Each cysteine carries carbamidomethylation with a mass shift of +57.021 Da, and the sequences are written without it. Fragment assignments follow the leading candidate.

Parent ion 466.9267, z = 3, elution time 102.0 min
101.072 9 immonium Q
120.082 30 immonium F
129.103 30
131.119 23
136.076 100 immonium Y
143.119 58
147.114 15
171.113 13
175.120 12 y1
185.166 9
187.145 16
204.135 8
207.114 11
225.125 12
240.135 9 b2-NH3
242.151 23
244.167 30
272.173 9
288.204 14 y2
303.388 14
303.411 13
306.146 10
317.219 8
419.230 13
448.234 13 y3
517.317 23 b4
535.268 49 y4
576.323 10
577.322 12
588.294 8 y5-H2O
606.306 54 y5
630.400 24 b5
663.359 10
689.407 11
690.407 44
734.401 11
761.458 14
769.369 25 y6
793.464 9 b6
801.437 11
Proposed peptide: KQFLLYASCLR (prob. 99%)
Molecular formula: C64H103N17O16S
Theoretical neutral mass: 1397.7489 Da
Mass error: +6.7 ppm
Share of listed intensity explained: 46%
Protein: LD37882p1 (Dmel\CG42496, E1JGR4)
Species: Drosophila melanogaster
Measured neutral mass: 1397.758 Da
Order not shown by the fragments: K1-L4

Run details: The sample comes from Drosophila melanogaster. Proteins were cut into peptides with trypsin. Fragmentation was done with HCD.